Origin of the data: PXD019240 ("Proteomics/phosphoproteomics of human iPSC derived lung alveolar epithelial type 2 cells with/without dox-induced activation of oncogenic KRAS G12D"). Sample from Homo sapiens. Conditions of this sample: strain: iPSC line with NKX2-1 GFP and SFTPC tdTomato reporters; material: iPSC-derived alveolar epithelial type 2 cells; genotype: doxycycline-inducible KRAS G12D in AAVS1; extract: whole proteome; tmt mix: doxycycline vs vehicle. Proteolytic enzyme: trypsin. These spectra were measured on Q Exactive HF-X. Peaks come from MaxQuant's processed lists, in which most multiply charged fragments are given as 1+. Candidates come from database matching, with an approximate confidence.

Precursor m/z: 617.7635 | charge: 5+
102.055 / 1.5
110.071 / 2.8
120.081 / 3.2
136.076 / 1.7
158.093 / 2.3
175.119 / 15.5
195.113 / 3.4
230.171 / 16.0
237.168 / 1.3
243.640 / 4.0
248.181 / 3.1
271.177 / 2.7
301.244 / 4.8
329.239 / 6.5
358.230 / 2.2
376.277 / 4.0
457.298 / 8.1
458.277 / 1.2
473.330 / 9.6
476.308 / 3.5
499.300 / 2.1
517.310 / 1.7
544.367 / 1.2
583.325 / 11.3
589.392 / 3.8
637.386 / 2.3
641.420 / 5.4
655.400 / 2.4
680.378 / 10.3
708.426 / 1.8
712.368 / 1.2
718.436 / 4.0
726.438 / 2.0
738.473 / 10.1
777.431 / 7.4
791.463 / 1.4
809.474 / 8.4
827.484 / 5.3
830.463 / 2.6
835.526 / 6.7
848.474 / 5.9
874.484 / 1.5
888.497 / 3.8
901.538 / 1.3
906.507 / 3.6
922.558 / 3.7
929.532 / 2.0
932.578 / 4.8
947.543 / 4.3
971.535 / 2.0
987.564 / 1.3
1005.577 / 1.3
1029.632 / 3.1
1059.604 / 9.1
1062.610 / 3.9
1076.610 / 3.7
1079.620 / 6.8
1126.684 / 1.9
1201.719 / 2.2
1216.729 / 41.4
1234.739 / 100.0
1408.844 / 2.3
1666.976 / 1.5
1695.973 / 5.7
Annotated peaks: 376.277 [y1], 473.330 [y2], 237.168 [y2^2], 544.367 [y3], 641.420 [y4], 738.473 [y5], 835.526 [y6], 932.578 [y7], 1029.632 [y8], 1126.684 [y9], 358.230 [b2], 457.298 [b3], 655.400 [b5], 726.438 [b6], 827.484 [b7], 458.277 [y7-17^2], 637.386 [b5-18], 708.426 [b6-18], 809.474 [b7-18], 922.558 [b8-18], 583.325 [int PPPPPP], 102.055 [imm. E], 230.171 [tag ion]
Likeliest peptide: [TMT6plex]-GAVPTATIIEPPPPPPPPPPPPPPAPK[TMT6plex]
Estimated probability: 99%
Elemental formula: C143[13C]8H236N30[15N]2O36
Calculated monoisotopic mass: 3083.7829 Da
Error: -0.6 ppm
Intensity explained: 28%
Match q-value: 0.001
Measured neutral mass: 3083.781 Da
Order not fixed by the main ion series: G1-A2, P4-T5, I8-P18